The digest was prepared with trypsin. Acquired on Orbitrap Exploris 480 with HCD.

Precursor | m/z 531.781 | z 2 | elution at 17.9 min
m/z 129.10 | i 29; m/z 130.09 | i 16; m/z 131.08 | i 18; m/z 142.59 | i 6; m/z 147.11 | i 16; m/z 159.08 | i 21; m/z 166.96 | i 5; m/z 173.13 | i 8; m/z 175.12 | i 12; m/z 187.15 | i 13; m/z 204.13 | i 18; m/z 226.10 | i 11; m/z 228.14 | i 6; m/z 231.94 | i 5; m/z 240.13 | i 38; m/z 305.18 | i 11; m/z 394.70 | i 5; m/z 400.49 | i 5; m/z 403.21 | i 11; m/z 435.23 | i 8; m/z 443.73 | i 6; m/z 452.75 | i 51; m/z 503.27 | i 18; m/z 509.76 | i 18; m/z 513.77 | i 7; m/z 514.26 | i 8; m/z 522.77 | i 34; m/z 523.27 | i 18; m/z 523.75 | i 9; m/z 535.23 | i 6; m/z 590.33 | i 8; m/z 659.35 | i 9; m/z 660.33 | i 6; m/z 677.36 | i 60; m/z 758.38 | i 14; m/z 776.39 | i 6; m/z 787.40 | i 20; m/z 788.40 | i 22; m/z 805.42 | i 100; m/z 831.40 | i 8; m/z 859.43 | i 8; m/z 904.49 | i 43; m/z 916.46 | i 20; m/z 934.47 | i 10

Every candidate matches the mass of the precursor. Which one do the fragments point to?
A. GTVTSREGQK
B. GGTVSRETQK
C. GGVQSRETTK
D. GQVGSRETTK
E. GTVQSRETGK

E fits best.

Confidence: near certain
Fragment annotation: 129.10 y1-H2O | 130.09 y1-NH3 | 131.08 a2 | 147.11 y1 | 159.08 b2 | 204.13 y2 | 228.14 int(VQ) | 240.13 b3-H2O | 305.18 y3 | 394.70 y7-NH3²⁺ | 403.21 y7²⁺ | 452.75 y8²⁺ | 503.27 y9²⁺ | 522.77 precursor-H2O²⁺ | 523.27 precursor-NH3²⁺ | 590.33 y5 | 659.35 y6-H2O | 660.33 y6-NH3 | 677.36 y6 | 758.38 b7 | 787.40 y7-H2O | 788.40 y7-NH3 | 805.42 y7 | 859.43 b8 | 904.49 y8 | 916.46 b9